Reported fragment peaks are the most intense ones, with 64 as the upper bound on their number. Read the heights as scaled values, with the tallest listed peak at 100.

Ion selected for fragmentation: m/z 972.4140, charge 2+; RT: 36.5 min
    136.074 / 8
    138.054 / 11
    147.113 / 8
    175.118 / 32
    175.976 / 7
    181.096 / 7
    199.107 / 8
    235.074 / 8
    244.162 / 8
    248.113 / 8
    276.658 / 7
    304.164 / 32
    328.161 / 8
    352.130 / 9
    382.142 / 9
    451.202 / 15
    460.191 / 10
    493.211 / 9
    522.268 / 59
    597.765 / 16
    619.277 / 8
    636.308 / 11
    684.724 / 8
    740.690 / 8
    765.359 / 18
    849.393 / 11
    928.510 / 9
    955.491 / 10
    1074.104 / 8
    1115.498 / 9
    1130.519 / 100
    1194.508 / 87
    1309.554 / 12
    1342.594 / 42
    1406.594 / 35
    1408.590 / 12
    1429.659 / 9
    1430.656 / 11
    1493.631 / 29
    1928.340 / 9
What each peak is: 175.118 [y1 +R]; 522.268 [y4 +PSY]; 636.308 [y5 +N]; 765.359 [y6 +E]; 1194.508 [y10]; 597.765 [y10²⁺]; 1309.554 [y11 +D]; 1406.594 [y12 +P]; 1493.631 [y13 +S]; 304.164 [b3 +VGF]; 451.202 [b4 +M[Oxidation]]; 619.277 [y5-NH3]; 1130.519 [y10-CH4SO]; 1342.594 [y12-CH4SO]; 235.074 [int(M[Oxidation]S)]; 352.130 [int(GFM[Oxidation])]; 382.142 [int(FM[Oxidation]S)]; 136.074 [immonium Y]
Ranked matches:
#1 VGFM[Oxidation]SPDPNAM[Oxidation]ENPSYR (99%)
Elemental formula: C82H122N22O29S2 | Calculated mass: 1942.8189 Da | Backbone bonds with an ion: 9 of 16 | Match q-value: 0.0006 | Protein: peptide-methionine (S)-S-oxide reductase (PHATRDRAFT_17362, B7FP23) | Position in protein: 39-55 | Taxon: Phaeodactylum tricornutum | Observed mass: 1942.813 Da | Order not shown by the fragments: V1-F3, P8-M11, P14-Y16

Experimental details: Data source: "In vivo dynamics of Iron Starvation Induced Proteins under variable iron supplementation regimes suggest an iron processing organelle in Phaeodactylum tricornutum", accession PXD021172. The sample comes from Phaeodactylum tricornutum. Experimental condition: material: cells. Proteins were subjected to digestion with trypsin. Run on Q Exactive Plus.